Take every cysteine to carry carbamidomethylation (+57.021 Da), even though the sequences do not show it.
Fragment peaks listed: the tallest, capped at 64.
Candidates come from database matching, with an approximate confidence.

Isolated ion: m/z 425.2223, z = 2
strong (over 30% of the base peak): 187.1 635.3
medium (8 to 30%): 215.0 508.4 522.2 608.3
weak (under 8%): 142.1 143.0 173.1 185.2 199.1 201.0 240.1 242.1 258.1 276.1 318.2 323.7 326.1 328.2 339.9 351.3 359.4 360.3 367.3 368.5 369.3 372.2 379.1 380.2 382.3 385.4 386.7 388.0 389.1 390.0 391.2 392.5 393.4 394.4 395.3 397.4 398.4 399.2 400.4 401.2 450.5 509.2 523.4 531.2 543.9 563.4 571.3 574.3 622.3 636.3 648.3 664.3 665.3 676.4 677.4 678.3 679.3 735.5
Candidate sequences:
1. TIIMDEK (high, 90%)
Formula: C36H64N8O13S
Intensity explained: 58%
Neutral mass: 848.430 Da
Order taken from the database: T1-I2, E6-K7
Assigned peaks: y5 635.3 | a2 187.1 | b2 215.0 | y4 522.2 | y2 276.1 | b5 574.3 | y5+i 636.3 | b3 328.2 | y3 391.2 | y5^2 318.2

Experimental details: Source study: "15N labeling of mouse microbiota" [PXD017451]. Sample details: organism: Mus musculus gut microbiota; material: stool; treatment: 15N-labelled diet; mixture: labelled sample plus unlabelled day 0 reference. Proteolysis: trypsin. Peptides were fragmented with CID and the spectra were recorded on LTQ Orbitrap Elite. MS2 resolution: low (0.5 m/z tolerance).